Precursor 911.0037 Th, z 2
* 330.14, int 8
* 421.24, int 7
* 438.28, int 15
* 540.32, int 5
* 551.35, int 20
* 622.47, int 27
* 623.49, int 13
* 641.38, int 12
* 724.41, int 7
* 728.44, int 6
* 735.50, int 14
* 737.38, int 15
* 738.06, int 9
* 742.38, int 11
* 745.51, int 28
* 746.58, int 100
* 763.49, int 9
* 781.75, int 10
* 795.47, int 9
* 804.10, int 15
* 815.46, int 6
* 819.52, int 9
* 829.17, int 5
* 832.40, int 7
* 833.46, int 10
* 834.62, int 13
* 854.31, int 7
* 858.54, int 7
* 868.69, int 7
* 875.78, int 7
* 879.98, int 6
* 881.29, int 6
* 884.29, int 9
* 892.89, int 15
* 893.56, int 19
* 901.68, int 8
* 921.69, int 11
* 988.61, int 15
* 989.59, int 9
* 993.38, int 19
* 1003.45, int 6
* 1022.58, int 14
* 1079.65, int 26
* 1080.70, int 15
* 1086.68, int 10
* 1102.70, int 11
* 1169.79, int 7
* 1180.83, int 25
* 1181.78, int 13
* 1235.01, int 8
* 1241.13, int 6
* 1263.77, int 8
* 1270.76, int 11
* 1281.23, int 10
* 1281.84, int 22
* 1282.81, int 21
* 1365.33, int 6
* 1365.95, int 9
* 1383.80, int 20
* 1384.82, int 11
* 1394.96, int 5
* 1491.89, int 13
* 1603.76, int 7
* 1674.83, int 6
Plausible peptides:
1) TLDPITTGTSVLAIQYK, very strong
Mods: none
Theoretical neutral mass: 1819.9931 Da
Error: -0.2 ppm
Bond coverage: 14 of 16
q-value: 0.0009
Stretches of unproven order: T1-L2, Q15-Y16
Peak assignments:
| m/z | ion |
|---|---|
| 330.14 | b3 |
| 421.24 | y3-NH3 |
| 438.28 | y3 |
| 540.32 | b5 |
| 551.35 | y4 |
| 622.47 | y5 |
| 623.49 | y5 iso1 |
| 641.38 | b6 |
| 724.41 | b7-H2O |
| 735.50 | y6 |
| 742.38 | b7 |
| 746.58 | y14++ |
| 804.10 | y15++ |
| 834.62 | y7 |
| 921.69 | y8 |
| 1022.58 | y9 |
| 1079.65 | y10 |
| 1080.70 | y10 iso1 |
| 1086.68 | b11 |
| 1180.83 | y11 |
| 1181.78 | y11 iso1 |
| 1263.77 | y12-H2O |
| 1270.76 | b13 |
| 1281.84 | y12 |
| 1282.81 | y12 iso1 |
| 1383.80 | b14 |
| 1384.82 | b14 iso1 |
| 1394.96 | y13 |
| 1491.89 | y14 |
| 1674.83 | b16 |

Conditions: Sample from Acanthamoeba castellanii. Conditions of this sample: strain: ATCC 30010; material: extracellular vesicles from culture supernatant; medium: PYG medium (proteose peptone yeast extract glucose); extract: exosome-like vesicle protein, trypsin digest, desalted. The protease here was trypsin. Instrument = LTQ Orbitrap; fragmentation = CID. Fragment masses are of low resolution, good to about 0.5 m/z.